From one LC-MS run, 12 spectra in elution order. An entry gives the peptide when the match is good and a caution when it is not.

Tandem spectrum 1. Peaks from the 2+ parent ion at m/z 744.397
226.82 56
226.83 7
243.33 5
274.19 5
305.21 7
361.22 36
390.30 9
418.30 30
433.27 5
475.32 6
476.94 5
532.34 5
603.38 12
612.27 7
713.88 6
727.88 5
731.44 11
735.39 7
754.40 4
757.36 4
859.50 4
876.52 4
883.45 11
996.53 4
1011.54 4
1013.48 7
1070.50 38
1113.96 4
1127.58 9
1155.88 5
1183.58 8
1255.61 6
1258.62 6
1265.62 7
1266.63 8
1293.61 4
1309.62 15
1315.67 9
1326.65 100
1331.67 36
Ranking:
* (+304.21)-LGGAQQH(+15.99)DSVR, probability 0.75
Fragment matches: {"y10": 1070.50, "y3": 361.22, "b1": 418.30, "b4": 603.38, "b5": 731.44, "a1": 390.30, "b8": 1127.58, "intact tag": 305.21, "y5-NH3": 612.27, "y9": 1013.48, "precursor-H2O 2+": 735.39, "b2": 475.32, "y2": 274.19, "b3": 532.34, "b6": 859.50, "y6": 757.36}

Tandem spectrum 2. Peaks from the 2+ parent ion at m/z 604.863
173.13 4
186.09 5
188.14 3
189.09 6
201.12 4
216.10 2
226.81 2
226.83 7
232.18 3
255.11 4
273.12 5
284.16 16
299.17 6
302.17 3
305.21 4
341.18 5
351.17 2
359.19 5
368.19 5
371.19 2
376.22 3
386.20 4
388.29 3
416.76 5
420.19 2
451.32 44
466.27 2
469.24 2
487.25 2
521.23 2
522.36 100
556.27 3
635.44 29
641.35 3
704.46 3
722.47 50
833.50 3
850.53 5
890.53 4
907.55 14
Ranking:
* TSLGQSIAK(+304.21), probability 0.99
Cleavages seen: 7 of 8; Order taken from the database: T1-S2
Fragment matches: {"y2": 522.36, "y4": 722.47, "y1": 451.32, "y3": 635.44, "b3-H2O": 284.16, "y6": 907.55, "b2": 189.09, "internal LGQ": 299.17, "internal GQ": 186.09, "internal GQS": 273.12, "y5": 850.53, "b4": 359.19, "b4-H2O": 341.18, "y5-H2O 2+": 416.76, "y6-NH3": 890.53, "internal SLGQ": 386.20, "internal GQS-H2O": 255.11, "intact tag": 305.21, "internal SL": 201.12, "internal SL-CO": 173.13, "y5-NH3": 833.50, "b6-H2O": 556.27, "y4-H2O": 704.46, "b3": 302.17, "b5-H2O": 469.24, "b5": 487.25, "internal QS": 216.10}

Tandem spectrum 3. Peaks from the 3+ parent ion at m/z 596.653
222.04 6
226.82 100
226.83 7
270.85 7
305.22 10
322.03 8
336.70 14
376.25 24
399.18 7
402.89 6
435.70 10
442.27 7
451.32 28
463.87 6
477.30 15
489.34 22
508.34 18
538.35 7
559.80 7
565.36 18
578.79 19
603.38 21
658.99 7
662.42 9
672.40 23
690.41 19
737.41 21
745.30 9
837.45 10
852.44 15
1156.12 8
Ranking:
* (+304.21)-ALNSM(+15.99)VDGN(+0.98)GGK(+304.21), probability 0.90
Cleavages seen: 10 of 11; Taxon: Bdellovibrio bacteriovorus; Order taken from the database: G8-N9
Fragment matches: {"y1": 451.32, "b1": 376.25, "b4-H2O": 672.40, "b2": 489.34, "y5": 737.41, "b3": 603.38, "b4": 690.41, "y3": 565.36, "y2": 508.34, "y6": 852.44, "b5": 837.45, "intact tag": 305.22, "a4": 662.42}

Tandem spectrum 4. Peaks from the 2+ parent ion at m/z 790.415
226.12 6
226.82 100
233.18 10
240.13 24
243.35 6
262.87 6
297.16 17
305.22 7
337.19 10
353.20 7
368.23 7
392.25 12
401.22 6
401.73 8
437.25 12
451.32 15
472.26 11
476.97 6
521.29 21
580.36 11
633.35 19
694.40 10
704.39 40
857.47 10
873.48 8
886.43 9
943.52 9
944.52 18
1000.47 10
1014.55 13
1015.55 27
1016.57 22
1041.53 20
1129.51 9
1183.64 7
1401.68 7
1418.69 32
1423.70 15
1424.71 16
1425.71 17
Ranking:
* (+304.21)-SEW(+15.99)YNEK(+304.21), probability 0.90
Cleavages seen: 6 of 6; Taxon: Bdellovibrio bacteriovorus; Order taken from the database: none
Fragment matches: {"b2": 521.29, "y5-H2O": 1041.53, "y1": 451.32, "b1": 392.25, "y2": 580.36, "b5": 1000.47, "y4": 857.47, "y3": 694.40, "b4": 886.43, "b6": 1129.51, "intact tag": 305.22}

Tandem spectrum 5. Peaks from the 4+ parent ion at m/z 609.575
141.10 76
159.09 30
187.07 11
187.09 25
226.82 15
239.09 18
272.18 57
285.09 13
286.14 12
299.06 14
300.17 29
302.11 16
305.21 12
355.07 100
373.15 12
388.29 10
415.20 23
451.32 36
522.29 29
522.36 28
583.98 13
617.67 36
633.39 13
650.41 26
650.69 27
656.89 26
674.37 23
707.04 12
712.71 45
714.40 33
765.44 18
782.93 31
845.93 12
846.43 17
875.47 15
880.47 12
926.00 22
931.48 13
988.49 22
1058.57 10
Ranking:
* LWDAVTGQHDK(+304.21)DDQAK(+304.21), probability 0.99
Cleavages seen: 13 of 15; Order taken from the database: L1-W2, G7-Q8
Fragment matches: {"a2": 272.18, "y14 3+": 712.71, "y1": 451.32, "y11 3+": 617.67, "y7 2+": 714.40, "y8 2+": 782.93, "immonium W": 159.09, "b2": 300.17, "y8 3+": 522.29, "y2": 522.36, "y12 3+": 650.69, "y6 2+": 656.89, "y3": 650.41, "b3": 415.20, "y13 3+": 674.37, "y11 2+": 926.00, "y4": 765.44, "internal WD": 302.11, "y10 2+": 875.47, "y10 3+": 583.98, "y3-NH3": 633.39, "internal DAV": 286.14, "internal WDA": 373.15, "intact tag": 305.21, "y5": 880.47, "internal DA": 187.07}

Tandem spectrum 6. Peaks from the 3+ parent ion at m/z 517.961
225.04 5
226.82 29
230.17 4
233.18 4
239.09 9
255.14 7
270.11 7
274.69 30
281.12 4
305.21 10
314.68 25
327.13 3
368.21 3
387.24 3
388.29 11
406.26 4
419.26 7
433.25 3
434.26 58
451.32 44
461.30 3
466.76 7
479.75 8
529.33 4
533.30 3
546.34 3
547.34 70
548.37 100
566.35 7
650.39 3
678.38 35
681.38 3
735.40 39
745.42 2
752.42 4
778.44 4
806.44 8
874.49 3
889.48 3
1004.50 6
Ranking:
* (+304.21)-EIMGAT(-18.01)DPK(+304.21), probability 0.50
* (+304.21)-EIMGATD(-18.01)PK(+304.21), probability 0.40
The fragments leave the site open.
Taxon: Bdellovibrio bacteriovorus
Fragment matches (top candidate): {"y2": 548.37, "b2": 547.34, "b1": 434.26, "y1": 451.32, "b4": 735.40, "b3": 678.38, "y2 2+": 274.69, "intact tag": 305.21, "b5": 806.44, "internal AT(-18.01)D": 270.11, "b7": 1004.50, "a1": 406.26, "a5": 778.44, "b2-H2O": 529.33, "internal GAT(-18.01)D": 327.13, "a3": 650.39, "b6": 889.48, "y6": 874.49}

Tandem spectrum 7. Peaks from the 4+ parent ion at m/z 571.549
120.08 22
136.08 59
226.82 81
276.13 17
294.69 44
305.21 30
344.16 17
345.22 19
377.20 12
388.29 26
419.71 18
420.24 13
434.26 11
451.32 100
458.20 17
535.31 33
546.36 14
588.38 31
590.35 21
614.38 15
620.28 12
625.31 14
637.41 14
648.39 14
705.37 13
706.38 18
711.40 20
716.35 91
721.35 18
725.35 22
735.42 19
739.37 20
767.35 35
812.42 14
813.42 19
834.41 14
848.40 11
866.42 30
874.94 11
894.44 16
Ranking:
* (+304.21)-ETISVEAPYDYTHK(+304.21) plus a sodium ion in place of a proton (+21.982 Da), site not determined, probability 0.90
Taxon: Bdellovibrio bacteriovorus
Fragment matches: {"y1": 451.32, "y9-H2O 2+": 716.35, "immonium Y": 136.08, "y2 2+": 294.69, "b2": 535.31, "y2": 588.38, "intact tag": 305.21, "y12-NH3 2+": 866.42, "y9 2+": 725.35, "y3 2+": 345.22, "b4": 735.42, "y7 2+": 625.31, "b3": 648.39, "b1": 434.26, "y12 2+": 874.94}

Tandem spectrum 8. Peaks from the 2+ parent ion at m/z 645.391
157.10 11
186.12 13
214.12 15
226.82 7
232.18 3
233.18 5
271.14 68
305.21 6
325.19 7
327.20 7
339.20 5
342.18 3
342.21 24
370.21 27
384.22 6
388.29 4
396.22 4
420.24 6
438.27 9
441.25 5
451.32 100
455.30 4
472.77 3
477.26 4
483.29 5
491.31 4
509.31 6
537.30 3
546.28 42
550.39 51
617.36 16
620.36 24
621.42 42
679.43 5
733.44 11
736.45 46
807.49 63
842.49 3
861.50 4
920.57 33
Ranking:
* GVNVLADAVK(+304.21), probability 0.99
Cleavages seen: 8 of 9; Order taken from the database: G1-V2
Fragment matches: {"y1": 451.32, "b3": 271.14, "y5": 807.49, "y2": 550.39, "y4": 736.45, "y3": 621.42, "y6": 920.57, "b4": 370.21, "a4": 342.21, "internal VN": 214.12, "internal VN-CO": 186.12, "b2": 157.10, "internal NVL": 327.20, "intact tag": 305.21, "b5": 483.29, "a5": 455.30, "b6-NH3": 537.30}

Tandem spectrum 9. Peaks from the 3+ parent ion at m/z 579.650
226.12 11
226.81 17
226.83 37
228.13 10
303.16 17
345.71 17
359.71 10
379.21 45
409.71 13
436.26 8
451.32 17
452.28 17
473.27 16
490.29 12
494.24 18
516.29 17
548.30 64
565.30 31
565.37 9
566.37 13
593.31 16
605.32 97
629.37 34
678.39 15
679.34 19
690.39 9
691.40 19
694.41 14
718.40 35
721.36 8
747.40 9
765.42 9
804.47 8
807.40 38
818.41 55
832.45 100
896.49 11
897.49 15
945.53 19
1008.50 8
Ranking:
* (+304.21)-MEISENVINQVR as its M+1 isotope, probability 0.90
Cleavages seen: 6 of 11; Taxon: Bdellovibrio bacteriovorus; Order taken from the database: S4-N6, N9-R12
Fragment matches: {"y5": 629.37, "b2": 565.30, "y4": 516.29, "b3": 678.39, "b4-H2O": 747.40, "b1": 436.26, "b6": 1008.50}

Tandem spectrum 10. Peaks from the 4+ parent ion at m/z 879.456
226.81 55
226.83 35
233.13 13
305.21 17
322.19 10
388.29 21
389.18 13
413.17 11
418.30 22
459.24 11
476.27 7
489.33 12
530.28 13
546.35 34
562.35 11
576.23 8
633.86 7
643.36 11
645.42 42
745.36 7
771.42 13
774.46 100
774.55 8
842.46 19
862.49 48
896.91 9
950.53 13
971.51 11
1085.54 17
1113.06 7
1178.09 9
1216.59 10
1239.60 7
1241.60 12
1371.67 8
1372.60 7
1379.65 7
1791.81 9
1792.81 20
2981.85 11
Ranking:
* (+304.21)-IAGVEPYQEK(+304.21)PGEEYMNEAQLAHFR, probability 0.99
Cleavages seen: 16 of 24; Order taken from the database: P6-K10, P11-E14, F24-R25
Fragment matches: {"b5": 774.46, "b10 2+": 862.49, "b4": 645.42, "b3": 546.35, "b1": 418.30, "y7": 842.46, "y9": 1085.54, "intact tag": 305.21, "y4": 530.28, "y6": 771.42, "internal PYQEK(+304.21)": 950.53, "internal PYQ": 389.18, "b2": 489.33, "y5": 643.36, "y8": 971.51, "y3": 459.24, "internal PGEE": 413.17, "internal EK(+304.21)": 562.35, "y2": 322.19, "y10": 1216.59, "y15": 1791.81, "internal PGEEY": 576.23, "y11": 1379.65}

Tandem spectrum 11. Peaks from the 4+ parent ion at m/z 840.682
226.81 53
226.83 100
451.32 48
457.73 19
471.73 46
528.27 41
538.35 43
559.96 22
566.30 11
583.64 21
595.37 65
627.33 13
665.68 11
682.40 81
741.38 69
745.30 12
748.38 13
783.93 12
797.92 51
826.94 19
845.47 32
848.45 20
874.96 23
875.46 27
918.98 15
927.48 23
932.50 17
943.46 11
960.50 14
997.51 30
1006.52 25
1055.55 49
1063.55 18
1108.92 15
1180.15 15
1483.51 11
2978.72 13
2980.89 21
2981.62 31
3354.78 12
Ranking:
* (+304.21)-Q(+0.98)AQDGHLPTLDLTASTGISDTSYSGSK(+304.21), probability 0.70
* (+304.21)-QAQ(+0.98)DGHLPTLDLTASTGISDTSYSGSK(+304.21), probability 0.25
The fragments leave the site open.
Fragment matches (top candidate): {"y4": 682.40, "b11 2+": 741.38, "y3": 595.37, "b12 2+": 797.92, "b7": 1055.55, "y1": 451.32, "b6 2+": 471.73, "y2": 538.35, "b7 2+": 528.27, "y5": 845.47, "y17 2+": 997.51, "b14-NH3 2+": 875.46, "b17 2+": 1006.52, "b15 2+": 927.48, "b14-H2O 2+": 874.96, "b13 2+": 848.45, "y6": 932.50, "b15-NH3 2+": 918.98, "b4": 748.38, "b9 2+": 627.33}

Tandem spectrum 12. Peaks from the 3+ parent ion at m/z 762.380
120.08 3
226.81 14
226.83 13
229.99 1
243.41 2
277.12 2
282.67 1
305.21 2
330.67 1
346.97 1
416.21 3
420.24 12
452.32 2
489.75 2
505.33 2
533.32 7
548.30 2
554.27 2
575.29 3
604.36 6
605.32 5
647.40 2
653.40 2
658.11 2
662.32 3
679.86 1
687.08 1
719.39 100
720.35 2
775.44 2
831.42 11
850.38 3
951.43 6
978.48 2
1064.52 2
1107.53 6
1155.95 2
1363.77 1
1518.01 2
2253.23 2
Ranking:
* (+304.21)-QDGPEFELLTMGSGQTNR as its M+1 isotope, probability 0.98
Cleavages seen: 10 of 17; Taxon: Bdellovibrio bacteriovorus; Order taken from the database: Q1-D2, P4-E5, M11-G12, G14-R18
Fragment matches: {"b5": 831.42, "y9": 951.43, "b7": 1107.53, "b3": 605.32, "y8": 850.38, "immonium F": 120.08, "y5": 575.29, "y6": 662.32, "y10": 1064.52, "intact tag": 305.21, "b2": 548.30, "b6": 978.48}

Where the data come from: The digest was prepared with trypsin. Analysis was carried out on Orbitrap Fusion Lumos.